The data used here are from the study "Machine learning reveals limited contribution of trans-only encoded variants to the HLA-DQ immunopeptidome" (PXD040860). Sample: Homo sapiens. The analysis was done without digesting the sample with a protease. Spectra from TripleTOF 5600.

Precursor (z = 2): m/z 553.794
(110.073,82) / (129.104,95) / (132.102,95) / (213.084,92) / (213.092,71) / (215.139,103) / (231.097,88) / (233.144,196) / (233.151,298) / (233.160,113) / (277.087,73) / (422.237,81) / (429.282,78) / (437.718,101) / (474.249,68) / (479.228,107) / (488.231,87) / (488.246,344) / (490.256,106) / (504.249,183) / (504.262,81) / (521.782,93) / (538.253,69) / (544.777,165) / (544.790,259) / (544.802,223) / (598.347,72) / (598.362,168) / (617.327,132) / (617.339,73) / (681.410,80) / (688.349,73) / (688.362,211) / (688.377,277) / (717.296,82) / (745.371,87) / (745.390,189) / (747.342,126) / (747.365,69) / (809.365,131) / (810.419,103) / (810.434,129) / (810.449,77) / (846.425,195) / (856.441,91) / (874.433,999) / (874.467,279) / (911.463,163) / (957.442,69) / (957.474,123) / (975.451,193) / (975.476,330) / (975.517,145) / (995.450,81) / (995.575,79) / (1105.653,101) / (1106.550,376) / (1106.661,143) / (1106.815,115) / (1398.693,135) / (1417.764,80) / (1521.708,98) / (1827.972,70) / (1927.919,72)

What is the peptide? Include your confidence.
M[Oxidation]EKVLAGETL - 99%

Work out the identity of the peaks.
m/z 132.102: y1
m/z 215.139: y2-H2O
m/z 233.151: y2
m/z 277.087: b2
m/z 437.718: b8++
m/z 488.246: b9++
m/z 490.256: y5
m/z 504.249: b4
m/z 544.790: prec-H2O++
m/z 617.327: b5
m/z 688.377: b6
m/z 745.390: b7
m/z 810.434: b8-CH4SO
m/z 874.433: b8
m/z 957.474: b9-H2O
m/z 975.476: b9

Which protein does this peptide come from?
Interleukin enhancer-binding factor 3 (ILF3, Q12906), residues 180 to 189.

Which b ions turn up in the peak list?
b2, b4, b5, b6, b7, b8 and b9.

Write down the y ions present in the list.
y1, y2 and y5.

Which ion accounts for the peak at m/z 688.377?
m/z 688.377 is b6: the first 6 residues (MEKVLA), charge 1+.